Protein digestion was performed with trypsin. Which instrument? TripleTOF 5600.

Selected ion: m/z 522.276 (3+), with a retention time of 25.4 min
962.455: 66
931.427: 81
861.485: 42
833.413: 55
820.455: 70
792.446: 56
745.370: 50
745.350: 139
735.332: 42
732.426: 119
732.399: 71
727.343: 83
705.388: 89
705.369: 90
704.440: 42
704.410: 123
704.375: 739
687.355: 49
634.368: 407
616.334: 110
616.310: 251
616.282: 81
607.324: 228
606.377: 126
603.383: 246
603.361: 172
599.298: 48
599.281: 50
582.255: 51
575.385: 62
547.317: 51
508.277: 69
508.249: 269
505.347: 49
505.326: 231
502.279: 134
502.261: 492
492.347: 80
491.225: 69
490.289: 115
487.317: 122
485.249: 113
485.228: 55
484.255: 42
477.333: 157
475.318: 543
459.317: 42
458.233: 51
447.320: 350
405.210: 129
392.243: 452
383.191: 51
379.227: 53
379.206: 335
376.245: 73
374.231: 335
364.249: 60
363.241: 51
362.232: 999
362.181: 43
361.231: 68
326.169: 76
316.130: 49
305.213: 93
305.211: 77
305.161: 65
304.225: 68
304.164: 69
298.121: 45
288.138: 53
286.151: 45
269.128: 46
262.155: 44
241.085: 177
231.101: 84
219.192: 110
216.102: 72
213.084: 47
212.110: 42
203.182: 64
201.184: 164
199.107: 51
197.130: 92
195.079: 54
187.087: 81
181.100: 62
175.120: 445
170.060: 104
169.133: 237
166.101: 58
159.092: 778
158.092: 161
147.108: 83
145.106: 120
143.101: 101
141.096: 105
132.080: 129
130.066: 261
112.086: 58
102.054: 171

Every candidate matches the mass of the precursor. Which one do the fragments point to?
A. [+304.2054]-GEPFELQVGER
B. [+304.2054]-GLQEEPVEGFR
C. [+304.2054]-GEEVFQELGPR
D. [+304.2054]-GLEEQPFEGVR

Answer: B

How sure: 99%
Peaks accounted for: 175.120 is y(1)+, 379.206 is y(3)+, 508.249 is y(4)+, 607.324 is y(5)+, 304.164 is y(5)++, 704.375 is y(6)+, 833.413 is y(7)+, 962.455 is y(8)+, 362.232 is b(1)+, 475.318 is b(2)+, 603.383 is b(3)+, 732.426 is b(4)+, 158.092 is y(1)-NH3+, 305.161 is y(2)-NH3+, 362.181 is y(3)-NH3+, 491.225 is y(4)-NH3+, 687.355 is y(6)-NH3+, 447.320 is a(2)+, 575.385 is a(3)+, 326.169 is internal EPV, 383.191 is internal PVEG, 102.054 is imm. E, 112.086 is imm. R-NH3, 305.213 is whole tag